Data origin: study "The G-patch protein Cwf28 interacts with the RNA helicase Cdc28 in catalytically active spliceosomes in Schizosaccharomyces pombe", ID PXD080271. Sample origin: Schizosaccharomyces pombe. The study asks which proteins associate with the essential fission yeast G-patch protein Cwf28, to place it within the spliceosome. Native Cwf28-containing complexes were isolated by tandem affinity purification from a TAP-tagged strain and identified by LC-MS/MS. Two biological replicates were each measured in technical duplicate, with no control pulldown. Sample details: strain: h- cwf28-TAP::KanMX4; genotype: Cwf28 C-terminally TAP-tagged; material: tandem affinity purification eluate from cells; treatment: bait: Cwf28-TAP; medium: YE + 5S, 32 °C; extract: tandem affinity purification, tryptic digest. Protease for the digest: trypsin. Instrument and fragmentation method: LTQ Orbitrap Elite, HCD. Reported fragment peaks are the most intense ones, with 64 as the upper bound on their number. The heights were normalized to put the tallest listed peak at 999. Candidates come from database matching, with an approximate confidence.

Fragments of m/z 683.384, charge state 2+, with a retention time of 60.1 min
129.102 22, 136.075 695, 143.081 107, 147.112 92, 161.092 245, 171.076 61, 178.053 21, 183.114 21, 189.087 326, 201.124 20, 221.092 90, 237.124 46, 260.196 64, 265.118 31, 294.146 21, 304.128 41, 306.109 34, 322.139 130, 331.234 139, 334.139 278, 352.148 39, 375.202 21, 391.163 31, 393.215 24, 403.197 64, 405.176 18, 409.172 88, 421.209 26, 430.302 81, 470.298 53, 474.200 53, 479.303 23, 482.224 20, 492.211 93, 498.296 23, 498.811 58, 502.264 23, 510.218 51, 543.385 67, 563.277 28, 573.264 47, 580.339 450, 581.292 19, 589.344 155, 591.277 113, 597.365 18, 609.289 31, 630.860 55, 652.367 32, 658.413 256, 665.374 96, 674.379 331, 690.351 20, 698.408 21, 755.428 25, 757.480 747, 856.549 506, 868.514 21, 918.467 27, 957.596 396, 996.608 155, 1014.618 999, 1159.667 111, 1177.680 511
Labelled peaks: 147.112 = y1 +K | 260.196 = y2 +L | 331.234 = y3 +A | 430.302 = y4 +V | 543.385 = y5 +I | 658.413 = y6 +D | 757.480 = y7 +V | 856.549 = y8 +V | 957.596 = y9 +T | 479.303 = y9++ | 1014.618 = y10 +G | 1177.680 = y11 +Y | 589.344 = y11++ | 189.087 = b2 +ST | 352.148 = b3 +Y | 409.172 = b4 +G | 510.218 = b5 +T | 609.289 = b6 +V | 129.102 = y1-H2O | 470.298 = y9-H2O++ | 996.608 = y10-H2O | 498.811 = y10-H2O++ | 1159.667 = y11-H2O | 580.339 = y11-H2O++ | 630.860 = y12-H2O++ | 171.076 = b2-H2O | 334.139 = b3-H2O | 391.163 = b4-H2O | 492.211 = b5-H2O | 591.277 = b6-H2O | 690.351 = b7-H2O | 161.092 = a2 | 482.224 = a5 | 581.292 = a6 | 674.379 = prec-H2O++ | 183.114 = int(TV-H2O) | 201.124 = int(TV) | 221.092 = int(YG) | 237.124 = int(TY-CO) | 265.118 = int(TY) | 304.128 = int(TYG-H2O) | 322.139 = int(TYG) | 421.209 = int(YGTV) | 136.075 = immonium Y
Sequence: STYGTVVDIVALK - very high, 99%
Modified residues: none
Chemical formula: C62H104N14O20
Cleavages seen: 11 of 12
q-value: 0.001
Source protein: Probable U2 small nuclear ribonucleoprotein B'' (msl1, Q7LL14)
Measured neutral mass: 1364.753 Da
Peptide ends: one end was not made by the enzyme
Stretches of unproven order: S1-T2